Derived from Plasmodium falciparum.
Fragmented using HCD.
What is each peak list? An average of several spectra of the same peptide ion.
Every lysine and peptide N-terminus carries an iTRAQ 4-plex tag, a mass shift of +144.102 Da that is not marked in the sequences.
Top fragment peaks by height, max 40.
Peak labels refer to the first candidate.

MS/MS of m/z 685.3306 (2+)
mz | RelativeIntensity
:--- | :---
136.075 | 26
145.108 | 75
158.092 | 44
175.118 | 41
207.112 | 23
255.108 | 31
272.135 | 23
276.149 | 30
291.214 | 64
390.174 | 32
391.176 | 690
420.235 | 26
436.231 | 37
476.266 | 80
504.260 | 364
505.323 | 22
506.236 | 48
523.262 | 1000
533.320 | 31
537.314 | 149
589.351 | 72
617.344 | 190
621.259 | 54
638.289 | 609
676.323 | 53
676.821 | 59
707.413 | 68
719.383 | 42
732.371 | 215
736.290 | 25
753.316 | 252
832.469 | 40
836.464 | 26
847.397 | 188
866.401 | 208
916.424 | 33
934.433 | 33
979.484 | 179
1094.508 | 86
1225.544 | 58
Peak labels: tag ion = 145.108; y1-NH3 = 158.092; y1 = 175.118; y2-NH3 = 272.135; b1 = 276.149; b2 = 391.176; y3 = 436.231; a3 = 476.266; b3 = 504.260; y4-NH3 = 506.236; y4 = 523.262; a4 = 589.351; b4 = 617.344; y5-NH3 = 621.259; y5 = 638.289; p-H2O++ = 676.323; p-NH3++ = 676.821; b5 = 732.371; y6-NH3 = 736.290; y6 = 753.316; b6 = 847.397; y7 = 866.401; b7-H2O = 916.424; b7 = 934.433; y8 = 979.484; y9 = 1094.508
Possible peptides:
* MDLIDDSFNR 0.99
Modifications: only the fixed ones; Chemical formula: C55[13C]3H92N15[15N]O20S; Calculated monoisotopic mass: 1368.6466 Da; Intensity explained: 88%; Bonds covered: 8 of 9; Order not shown by the fragments: F8-N9